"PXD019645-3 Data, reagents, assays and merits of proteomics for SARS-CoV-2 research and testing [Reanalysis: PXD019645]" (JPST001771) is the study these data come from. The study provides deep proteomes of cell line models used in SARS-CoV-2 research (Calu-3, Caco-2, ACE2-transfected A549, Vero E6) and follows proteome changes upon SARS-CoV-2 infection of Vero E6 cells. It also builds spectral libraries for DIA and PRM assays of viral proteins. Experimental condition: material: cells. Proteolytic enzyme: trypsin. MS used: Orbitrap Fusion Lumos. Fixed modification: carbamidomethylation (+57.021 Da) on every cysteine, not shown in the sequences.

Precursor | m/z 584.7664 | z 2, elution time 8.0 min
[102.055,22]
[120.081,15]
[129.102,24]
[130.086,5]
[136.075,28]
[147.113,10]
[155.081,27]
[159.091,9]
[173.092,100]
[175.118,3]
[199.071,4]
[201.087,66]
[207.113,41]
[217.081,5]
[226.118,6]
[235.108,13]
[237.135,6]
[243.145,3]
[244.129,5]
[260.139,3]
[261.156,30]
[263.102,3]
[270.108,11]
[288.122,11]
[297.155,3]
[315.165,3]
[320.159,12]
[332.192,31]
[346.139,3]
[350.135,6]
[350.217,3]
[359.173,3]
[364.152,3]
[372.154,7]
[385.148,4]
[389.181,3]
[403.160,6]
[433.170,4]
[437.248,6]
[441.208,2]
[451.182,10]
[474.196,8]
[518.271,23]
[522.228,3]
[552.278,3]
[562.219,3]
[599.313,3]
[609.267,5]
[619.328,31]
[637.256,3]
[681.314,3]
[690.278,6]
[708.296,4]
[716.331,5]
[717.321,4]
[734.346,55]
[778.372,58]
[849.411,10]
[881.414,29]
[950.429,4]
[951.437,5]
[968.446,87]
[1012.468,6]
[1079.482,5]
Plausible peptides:
* AESFDTWANK [secure, 99%]
Modifications: none
Formula: C52H73N13O18
Explained intensity: 73%
Cleavages seen: 7 of 9
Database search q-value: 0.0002
Stretches of unproven order: A1-E2, D5-T6
Labelled peaks: 102.055 = E immonium, 120.081 = F immonium, 129.102 = y1-H2O+, 130.086 = y1-NH3+, 147.113 = y1+, 159.091 = W immonium, 173.092 = a2+, 199.071 = internal ES-H2O, 201.087 = b2+, 207.113 = internal SF-CO, 217.081 = internal ES, 235.108 = internal SF, 243.145 = y2-H2O+, 244.129 = y2-NH3+, 261.156 = y2+, 263.102 = internal FD, 270.108 = b3-H2O+, 288.122 = b3+, 315.165 = y3-NH3+, 332.192 = y3+, 346.139 = internal ESF-H2O, 350.135 = internal SFD, 359.173 = internal TWA, 364.152 = internal ESF, 385.148 = internal DTW-H2O, 403.160 = internal DTW, 441.208 = y7++, 451.182 = internal SFDT, 474.196 = internal DTWA, 518.271 = y4+, 716.331 = y6-H2O+, 717.321 = y6-NH3+, 734.346 = y6+, 881.414 = y7+, 950.429 = y8-H2O+, 951.437 = y8-H2O+ 13C, 968.446 = y8+, 1079.482 = y9-H2O+